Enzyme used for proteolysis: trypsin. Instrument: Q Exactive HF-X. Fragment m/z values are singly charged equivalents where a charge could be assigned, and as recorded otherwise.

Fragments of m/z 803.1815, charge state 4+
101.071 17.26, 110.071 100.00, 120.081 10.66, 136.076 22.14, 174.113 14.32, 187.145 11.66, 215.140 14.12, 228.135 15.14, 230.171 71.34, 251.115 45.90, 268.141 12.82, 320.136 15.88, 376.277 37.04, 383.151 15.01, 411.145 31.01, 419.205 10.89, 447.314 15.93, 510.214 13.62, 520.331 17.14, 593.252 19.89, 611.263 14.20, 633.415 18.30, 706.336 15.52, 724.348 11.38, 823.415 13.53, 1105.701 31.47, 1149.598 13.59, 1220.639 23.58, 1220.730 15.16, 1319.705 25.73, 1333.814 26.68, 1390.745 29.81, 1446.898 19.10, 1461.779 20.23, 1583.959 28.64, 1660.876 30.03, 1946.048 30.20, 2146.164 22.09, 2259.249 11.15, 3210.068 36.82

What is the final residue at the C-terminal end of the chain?
K, that is, lysine.

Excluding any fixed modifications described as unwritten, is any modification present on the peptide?
Yes, this peptide carries acetylation on the N-terminus, carbamidomethylation on C3, carbamidomethylation on C13, a TMT 6/10/11-plex tag on K19 and a TMT 6/10/11-plex tag on K24.

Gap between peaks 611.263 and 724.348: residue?
For a gap of 113.085, the match is leucine or isoleucine (L/I), with residue mass 113.084.

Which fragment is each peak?
376.277 y1, 520.331 y3, 633.415 y4, 1105.701 y6, 1220.730 y7, 1333.814 y8, 1446.898 y9, 1583.959 y10, 1946.048 y13, 2146.164 y15, 2259.249 y16, 251.115 b2, 411.145 b3, 510.214 b4, 611.263 b5, 724.348 b6, 823.415 b7, 593.252 b5-H2O, 706.336 b6-H2O, 383.151 a3, 187.145 int. TL-CO, 215.140 int. TL, 228.135 int. VQ, 101.071 Q immonium, 110.071 H immonium, 230.171 intact tag

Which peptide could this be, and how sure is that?
1) (ac)-AHC(cam)VTLVQLSISC(cam)DHLIDK(tmt)DIGSK(tmt): very strong

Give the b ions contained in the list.
b2, b3, b4, b5, b6 and b7.

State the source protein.
Copine-1 (CPNE1, Q99829), residues 2 to 25.

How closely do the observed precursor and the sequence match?
The deviation from the calculated m/z of 803.1820 is -0.7 ppm.

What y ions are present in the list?
y1, y3, y4, y6, y7, y8, y9, y10, y13, y15 and y16.